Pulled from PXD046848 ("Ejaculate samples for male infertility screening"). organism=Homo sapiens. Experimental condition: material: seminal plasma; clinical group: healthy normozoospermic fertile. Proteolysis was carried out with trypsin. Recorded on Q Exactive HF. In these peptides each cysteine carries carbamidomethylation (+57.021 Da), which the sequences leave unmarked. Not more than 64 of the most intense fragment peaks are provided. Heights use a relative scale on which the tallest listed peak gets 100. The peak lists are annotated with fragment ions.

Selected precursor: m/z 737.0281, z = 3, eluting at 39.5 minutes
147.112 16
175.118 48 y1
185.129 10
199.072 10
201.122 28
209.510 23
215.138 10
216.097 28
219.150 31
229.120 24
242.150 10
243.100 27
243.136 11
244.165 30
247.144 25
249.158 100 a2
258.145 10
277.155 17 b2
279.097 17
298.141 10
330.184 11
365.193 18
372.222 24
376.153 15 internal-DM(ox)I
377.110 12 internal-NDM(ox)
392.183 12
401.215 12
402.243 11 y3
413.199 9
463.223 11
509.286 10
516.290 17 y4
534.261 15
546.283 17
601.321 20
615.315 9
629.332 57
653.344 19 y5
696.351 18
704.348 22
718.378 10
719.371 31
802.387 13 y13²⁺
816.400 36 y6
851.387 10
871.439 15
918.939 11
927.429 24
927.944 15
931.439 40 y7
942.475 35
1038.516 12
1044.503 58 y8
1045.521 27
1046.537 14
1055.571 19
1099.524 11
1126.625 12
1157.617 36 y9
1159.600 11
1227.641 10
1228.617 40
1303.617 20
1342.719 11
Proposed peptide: YISQNDM(ox)IAILDYHNQVR (99%)
Mods: oxidation on M7; Chemical formula: C96H149N27O31S; Monoisotopic mass: 2208.0634 Da; Precursor mass error: -0.4 ppm; Bond coverage: 10 of 17; From protein: Peptidase inhibitor 15 (PI15, O43692); Protein positions: 61-78; Organism: Homo sapiens